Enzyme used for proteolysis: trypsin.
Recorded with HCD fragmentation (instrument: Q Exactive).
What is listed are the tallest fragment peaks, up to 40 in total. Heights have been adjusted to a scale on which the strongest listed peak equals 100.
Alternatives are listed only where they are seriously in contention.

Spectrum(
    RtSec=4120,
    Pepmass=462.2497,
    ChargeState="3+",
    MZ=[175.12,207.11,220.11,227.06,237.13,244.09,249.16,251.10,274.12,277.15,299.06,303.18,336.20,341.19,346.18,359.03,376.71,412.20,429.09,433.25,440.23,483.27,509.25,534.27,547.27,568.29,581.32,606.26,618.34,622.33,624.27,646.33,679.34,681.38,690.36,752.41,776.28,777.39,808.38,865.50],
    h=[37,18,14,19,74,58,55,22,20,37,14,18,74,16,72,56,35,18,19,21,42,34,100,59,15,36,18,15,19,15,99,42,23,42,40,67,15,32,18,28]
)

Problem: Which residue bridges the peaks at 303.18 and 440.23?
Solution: Observed 137.05, residue mass 137.06, matched to histidine (H).

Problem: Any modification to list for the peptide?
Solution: Modifications to report: none.

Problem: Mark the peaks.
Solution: 175.12 -> y1; 303.18 -> y3; 440.23 -> y4; 568.29 -> y5; 681.38 -> y6; 341.19 -> y6^2; 752.41 -> y7; 376.71 -> y7^2; 865.50 -> y8; 433.25 -> y8^2; 244.09 -> b2; 227.06 -> b2-17

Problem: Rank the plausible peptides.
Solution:
- DQLYLALQHAGR - secure

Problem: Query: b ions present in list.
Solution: b2.

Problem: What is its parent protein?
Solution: EF-hand calcium binding domain 7 (Efcab7, A0A8I5Y0R4), residues 58 to 69.

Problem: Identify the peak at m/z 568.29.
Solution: Peak m/z 568.29 -> y5: the last 5 residues (QHAGR), charge 1+.

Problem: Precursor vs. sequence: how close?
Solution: Theoretical m/z 462.2492; mass error +1.0 ppm.